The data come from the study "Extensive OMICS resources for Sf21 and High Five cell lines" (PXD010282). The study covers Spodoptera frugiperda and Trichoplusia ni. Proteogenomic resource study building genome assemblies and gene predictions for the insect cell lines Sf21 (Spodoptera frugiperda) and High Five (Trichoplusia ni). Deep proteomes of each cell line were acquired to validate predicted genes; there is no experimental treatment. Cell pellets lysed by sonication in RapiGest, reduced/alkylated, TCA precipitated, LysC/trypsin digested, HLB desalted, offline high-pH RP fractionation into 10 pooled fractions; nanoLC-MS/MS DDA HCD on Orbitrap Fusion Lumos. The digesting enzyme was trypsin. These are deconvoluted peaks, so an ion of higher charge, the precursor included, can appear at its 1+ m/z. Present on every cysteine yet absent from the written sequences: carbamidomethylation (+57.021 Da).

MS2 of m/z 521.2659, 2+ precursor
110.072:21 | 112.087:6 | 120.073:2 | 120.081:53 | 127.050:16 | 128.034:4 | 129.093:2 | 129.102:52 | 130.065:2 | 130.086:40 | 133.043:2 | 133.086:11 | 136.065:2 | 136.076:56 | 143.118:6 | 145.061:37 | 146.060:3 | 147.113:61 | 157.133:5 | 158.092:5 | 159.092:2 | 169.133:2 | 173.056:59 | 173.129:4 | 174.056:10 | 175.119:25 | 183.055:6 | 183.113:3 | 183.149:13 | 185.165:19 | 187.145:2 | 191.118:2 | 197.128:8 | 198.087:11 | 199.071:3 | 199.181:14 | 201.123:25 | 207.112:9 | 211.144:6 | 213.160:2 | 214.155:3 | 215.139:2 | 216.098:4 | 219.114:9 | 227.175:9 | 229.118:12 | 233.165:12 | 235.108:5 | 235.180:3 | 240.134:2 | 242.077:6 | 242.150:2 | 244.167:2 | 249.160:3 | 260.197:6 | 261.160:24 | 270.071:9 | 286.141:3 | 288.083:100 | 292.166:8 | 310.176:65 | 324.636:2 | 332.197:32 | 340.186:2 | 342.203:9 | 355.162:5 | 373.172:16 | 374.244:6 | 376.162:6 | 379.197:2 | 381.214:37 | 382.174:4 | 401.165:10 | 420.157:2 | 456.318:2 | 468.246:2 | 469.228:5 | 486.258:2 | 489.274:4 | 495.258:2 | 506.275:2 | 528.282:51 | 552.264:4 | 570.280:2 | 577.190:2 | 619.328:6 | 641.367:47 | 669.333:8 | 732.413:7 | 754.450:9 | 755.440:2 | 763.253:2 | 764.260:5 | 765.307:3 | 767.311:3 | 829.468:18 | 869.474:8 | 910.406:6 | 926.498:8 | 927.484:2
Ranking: {"N[+0.9840]GDIIFAYK": "confident, 99%"}
Modifications: deamidation on N1
Monoisotopic mass: 1040.5179 Da
Mass error: -0.6 ppm
Bonds covered: 8 of 8
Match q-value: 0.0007
Observed mass: 1040.517 Da
Labelled peaks: 120.081 is imm F, 129.102 is y(1)-H2O, 130.086 is y(1)-NH3, 136.076 is imm Y, 145.061 is a(2), 147.113 is y(1), 173.056 is b(2), 191.118 is int FA-CO, 199.181 is int II-CO, 201.123 is int DI-CO, 207.112 is int AY-CO, 219.114 is int FA, 227.175 is int II, 229.118 is int DI, 233.165 is int IF-CO, 235.108 is int AY, 261.160 is int IF, 270.071 is b(3)-H2O, 286.141 is int GDI, 288.083 is b(3), 292.166 is y(2)-H2O, 310.176 is y(2), 332.197 is int IFA, 342.203 is int DII, 373.172 is a(4), 374.244 is int IIF, 381.214 is y(3), 382.174 is int FAY, 401.165 is b(4), 489.274 is int DIIF, 495.258 is int IFAY, 528.282 is y(4), 641.367 is y(5), 754.450 is y(6), 869.474 is y(7), 926.498 is y(8)